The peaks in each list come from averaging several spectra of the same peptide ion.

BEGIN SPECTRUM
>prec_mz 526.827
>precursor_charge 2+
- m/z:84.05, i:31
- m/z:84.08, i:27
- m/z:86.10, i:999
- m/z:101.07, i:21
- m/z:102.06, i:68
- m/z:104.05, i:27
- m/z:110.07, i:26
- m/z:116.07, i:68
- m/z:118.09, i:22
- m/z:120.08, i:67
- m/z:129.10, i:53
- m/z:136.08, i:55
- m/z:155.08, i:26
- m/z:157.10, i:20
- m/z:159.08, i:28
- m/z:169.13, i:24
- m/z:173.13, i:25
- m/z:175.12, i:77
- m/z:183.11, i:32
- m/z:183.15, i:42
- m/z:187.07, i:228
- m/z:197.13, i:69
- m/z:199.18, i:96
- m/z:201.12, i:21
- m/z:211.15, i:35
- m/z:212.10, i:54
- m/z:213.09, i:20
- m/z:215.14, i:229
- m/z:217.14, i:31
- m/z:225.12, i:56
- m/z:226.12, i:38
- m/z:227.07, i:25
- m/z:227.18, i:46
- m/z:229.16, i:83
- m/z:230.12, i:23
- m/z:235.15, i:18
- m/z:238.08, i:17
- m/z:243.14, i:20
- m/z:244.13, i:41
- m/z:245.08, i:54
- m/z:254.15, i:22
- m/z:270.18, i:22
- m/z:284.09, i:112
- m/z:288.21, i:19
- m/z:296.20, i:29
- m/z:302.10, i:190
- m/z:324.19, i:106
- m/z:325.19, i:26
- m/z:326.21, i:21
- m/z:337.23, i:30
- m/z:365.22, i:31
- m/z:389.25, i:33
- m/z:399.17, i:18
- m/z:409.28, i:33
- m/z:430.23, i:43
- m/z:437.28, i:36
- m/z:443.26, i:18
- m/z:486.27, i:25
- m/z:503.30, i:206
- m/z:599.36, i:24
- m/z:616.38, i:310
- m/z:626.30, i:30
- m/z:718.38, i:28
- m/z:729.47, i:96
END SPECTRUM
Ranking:
* Q[Gln->pyro-Glu]VLLLNTIR, probability 99%
Share of listed intensity explained: 57%
Stretches of unproven order: Q1-L3
Assigned peaks:
m/z 84.05: a1
m/z 86.10: immonium L/I
m/z 175.12: y1
m/z 183.11: a2
m/z 197.13: int(TI-H2O)
m/z 199.18: int(LL-CO)
m/z 215.14: int(TI)
m/z 227.18: int(LL)
m/z 288.21: y2
m/z 296.20: a3
m/z 324.19: b3
m/z 325.19: b3 isotope
m/z 389.25: y3
m/z 409.28: a4
m/z 437.28: b4
m/z 486.27: y4-NH3
m/z 503.30: y4
m/z 599.36: y5-NH3
m/z 616.38: y5
m/z 729.47: y6

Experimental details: The specimen is from Escherichia coli. Precursor fragmentation: HCD.